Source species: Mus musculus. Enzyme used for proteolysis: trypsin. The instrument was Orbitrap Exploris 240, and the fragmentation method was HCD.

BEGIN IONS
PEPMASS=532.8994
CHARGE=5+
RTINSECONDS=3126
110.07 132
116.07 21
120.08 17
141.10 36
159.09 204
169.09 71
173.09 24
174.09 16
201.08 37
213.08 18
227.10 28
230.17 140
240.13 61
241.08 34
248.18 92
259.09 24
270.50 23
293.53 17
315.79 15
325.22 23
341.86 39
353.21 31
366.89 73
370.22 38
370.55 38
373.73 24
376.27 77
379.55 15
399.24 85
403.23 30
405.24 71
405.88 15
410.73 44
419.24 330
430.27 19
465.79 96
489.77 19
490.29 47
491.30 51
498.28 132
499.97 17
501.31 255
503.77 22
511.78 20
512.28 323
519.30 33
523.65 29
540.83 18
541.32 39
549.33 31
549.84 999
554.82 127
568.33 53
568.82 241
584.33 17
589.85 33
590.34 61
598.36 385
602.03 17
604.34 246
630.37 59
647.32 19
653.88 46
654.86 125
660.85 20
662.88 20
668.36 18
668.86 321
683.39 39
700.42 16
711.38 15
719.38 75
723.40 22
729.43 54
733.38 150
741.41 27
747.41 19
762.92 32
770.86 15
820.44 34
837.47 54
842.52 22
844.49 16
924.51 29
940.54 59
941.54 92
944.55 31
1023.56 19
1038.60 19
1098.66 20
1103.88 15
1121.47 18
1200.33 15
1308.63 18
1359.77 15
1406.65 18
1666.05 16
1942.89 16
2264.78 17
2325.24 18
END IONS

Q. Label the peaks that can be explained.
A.
mz,ion
110.07,H immonium
141.10,int(PA-28)
159.09,W immonium
169.09,int(PA)
173.09,int(AE-28)
201.08,int(AE)
227.10,int(EP)
230.17,whole tag
240.13,int(PAA)
241.08,int(EE-18)
259.09,int(EE)
341.86,b6^3
353.21,int(PAAL)
366.89,y8^3
373.73,y4^2
376.27,y1
379.55,b7^3
399.24,y9^3
403.23,b8^3
410.73,b5-17^2
419.24,b5^2
430.27,y5^2
465.79,y6^2
491.30,y2
501.31,y7^2
503.77,b6-17^2
512.28,b6^2
540.83,y8-18^2
541.32,y8-17^2
549.33,int(PPAALV)
549.84,y8^2
568.82,b7^2
584.33,b3-17
589.85,y9-17^2
598.36,y9^2
604.34,b8^2
630.37,y3-17
653.88,y10-18^2
662.88,y10^2
668.86,b9^2
683.39,b4-17
700.42,b4
729.43,y4-17
733.38,b10^2
762.92,y12^2
820.44,b5-17
837.47,b5
842.52,y5-17
1023.56,b6
1098.66,y8

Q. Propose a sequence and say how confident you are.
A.
1. (+229.16)-TNRVHWIAEEPPAALVRDK(+229.16), probability 99%